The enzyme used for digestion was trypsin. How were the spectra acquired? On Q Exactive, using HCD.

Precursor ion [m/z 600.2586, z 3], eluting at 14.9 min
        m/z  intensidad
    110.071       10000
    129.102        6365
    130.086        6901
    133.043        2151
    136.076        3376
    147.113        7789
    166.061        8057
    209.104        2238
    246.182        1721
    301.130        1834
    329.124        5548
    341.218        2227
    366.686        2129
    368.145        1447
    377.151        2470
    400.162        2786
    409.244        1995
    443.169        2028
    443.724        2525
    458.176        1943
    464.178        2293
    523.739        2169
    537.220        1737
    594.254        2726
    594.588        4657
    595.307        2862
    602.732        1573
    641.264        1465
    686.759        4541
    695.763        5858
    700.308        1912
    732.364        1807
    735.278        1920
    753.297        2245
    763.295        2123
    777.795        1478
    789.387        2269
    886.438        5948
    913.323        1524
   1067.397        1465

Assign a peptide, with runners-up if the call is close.
* (fo)-HYAHTDC(cam)PGHADYVK | 0.90

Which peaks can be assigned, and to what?
147.11 [y1], 246.18 [y2], 409.24 [y3], 595.31 [y5], 732.36 [y6], 366.69 [y6 2+], 789.39 [y7], 886.44 [y8], 443.72 [y8 2+], 523.74 [y9 2+], 700.31 [y12 2+], 166.06 [b1], 329.12 [b2], 400.16 [b3], 537.22 [b4], 753.30 [b6], 377.15 [b6 2+], 913.32 [b7], 1067.40 [b9], 602.73 [b10 2+], 695.76 [b12 2+], 129.10 [y1-H2O], 130.09 [y1-NH3], 735.28 [b6-H2O], 368.15 [b6-H2O 2+], 686.76 [b12-H2O 2+], 301.13 [a2], 594.25 [precursor-H2O 3+], 594.59 [precursor-NH3 3+], 209.10 [internal-AH], 641.26 [internal-PGHADY], 110.07 [immonium H], 133.04 [immonium C(cam)], 136.08 [immonium Y]

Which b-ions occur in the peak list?
b1, b2, b3, b4, b6, b7, b9, b10 and b12.

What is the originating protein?
Elongation factor Tu, mitochondrial (TUFM, P49411), residues 124 to 138.